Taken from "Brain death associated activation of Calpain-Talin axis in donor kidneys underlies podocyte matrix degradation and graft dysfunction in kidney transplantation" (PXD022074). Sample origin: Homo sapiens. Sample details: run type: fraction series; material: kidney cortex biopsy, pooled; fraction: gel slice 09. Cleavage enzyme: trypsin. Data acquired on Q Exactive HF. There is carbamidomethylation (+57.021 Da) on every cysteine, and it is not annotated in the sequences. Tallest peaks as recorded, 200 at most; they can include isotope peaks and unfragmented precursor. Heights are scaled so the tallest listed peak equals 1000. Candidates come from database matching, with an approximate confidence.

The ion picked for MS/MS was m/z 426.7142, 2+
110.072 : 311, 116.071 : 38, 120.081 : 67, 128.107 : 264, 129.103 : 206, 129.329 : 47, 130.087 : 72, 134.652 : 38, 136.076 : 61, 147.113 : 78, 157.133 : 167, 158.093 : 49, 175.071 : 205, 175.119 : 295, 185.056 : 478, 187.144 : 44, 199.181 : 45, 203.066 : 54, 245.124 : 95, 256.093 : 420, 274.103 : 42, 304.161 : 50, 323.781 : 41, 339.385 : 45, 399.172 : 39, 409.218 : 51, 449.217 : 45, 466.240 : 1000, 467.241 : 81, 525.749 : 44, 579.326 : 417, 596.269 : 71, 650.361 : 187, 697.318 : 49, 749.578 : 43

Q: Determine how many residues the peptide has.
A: The peptide has 8 residues.

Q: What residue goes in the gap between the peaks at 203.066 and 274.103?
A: Observed difference: 71.037. Matching residue: alanine (A). Residue mass: 71.037.

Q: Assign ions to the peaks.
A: y1 +R at 175.12, y3 +FS at 409.22, y4 +G at 466.24, y5 +I at 579.33, y6 +A at 650.36, b2 +DS at 203.07, b3 +A at 274.10, y1-NH3 at 158.09, y2-NH3 at 245.12, y4-NH3 at 449.22, b2-H2O at 185.06, b3-H2O at 256.09, a2 at 175.07, immonium F at 120.08, y4 13C at 467.24

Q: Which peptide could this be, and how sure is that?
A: DSAIGFSR
Estimated confidence: firm
Runners-up: none

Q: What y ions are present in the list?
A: y1, y3, y4, y5 and y6.

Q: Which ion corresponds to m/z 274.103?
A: The identity of the m/z 274.103 peak is b3: the first 3 residues (DSA), charge 1+.

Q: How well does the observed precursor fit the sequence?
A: m/z (calc) = 426.7141; error = +0.1 ppm.

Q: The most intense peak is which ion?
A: At m/z 466.240: y4, corresponding to the last 4 residues (GFSR), charge 1+.